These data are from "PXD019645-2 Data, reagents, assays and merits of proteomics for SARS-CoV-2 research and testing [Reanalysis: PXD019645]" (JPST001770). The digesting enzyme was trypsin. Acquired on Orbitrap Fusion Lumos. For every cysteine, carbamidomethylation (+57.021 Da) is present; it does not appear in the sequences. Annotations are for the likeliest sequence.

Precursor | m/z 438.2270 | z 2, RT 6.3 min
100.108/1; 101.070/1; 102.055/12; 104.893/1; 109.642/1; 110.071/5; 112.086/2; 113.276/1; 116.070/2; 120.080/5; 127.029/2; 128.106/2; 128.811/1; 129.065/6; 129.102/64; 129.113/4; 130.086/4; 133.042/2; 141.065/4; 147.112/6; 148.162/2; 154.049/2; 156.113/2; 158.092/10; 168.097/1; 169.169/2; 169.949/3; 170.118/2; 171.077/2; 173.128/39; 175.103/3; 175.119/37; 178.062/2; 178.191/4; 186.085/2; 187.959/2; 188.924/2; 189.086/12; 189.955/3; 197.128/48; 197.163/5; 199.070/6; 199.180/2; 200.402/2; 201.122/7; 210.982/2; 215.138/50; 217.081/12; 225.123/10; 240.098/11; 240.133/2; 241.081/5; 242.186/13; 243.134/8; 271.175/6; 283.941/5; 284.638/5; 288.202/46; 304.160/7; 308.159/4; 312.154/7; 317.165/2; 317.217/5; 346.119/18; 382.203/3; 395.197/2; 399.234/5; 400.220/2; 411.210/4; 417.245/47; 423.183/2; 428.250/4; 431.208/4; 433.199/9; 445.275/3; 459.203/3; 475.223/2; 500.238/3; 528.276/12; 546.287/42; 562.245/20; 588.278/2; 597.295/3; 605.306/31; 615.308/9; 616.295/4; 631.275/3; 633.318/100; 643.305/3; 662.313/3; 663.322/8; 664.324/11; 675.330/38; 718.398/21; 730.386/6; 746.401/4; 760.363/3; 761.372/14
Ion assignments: 175.119 = y1 +R, 288.202 = y2 +L, 417.245 = y3 +E, 546.287 = y4 +E, 633.318 = y5 +S, 317.165 = y5(2+), 746.401 = y6 +L, 243.134 = b2 +EL, 459.203 = b4 +SE, 158.092 = y1-17, 271.175 = y2-17, 399.234 = y3-18, 400.220 = y3-17, 528.276 = y4-18, 615.308 = y5-18, 616.295 = y5-17, 308.159 = y5-18(2+), 225.123 = b2-18, 312.154 = b3-18, 102.055 = a1, 215.138 = a2, 173.128 = int LS-28, 189.086 = int SE-28, 199.070 = int SE-18, 201.122 = int LS, 217.081 = int SE, 112.086 = immonium R-17, 129.113 = immonium R
Possible sequences:
- ELSEELR [99%]
Error: -0.2 ppm | Bond coverage: 6 of 6 | Measured neutral mass: 874.439 Da | Order not shown by the fragments: none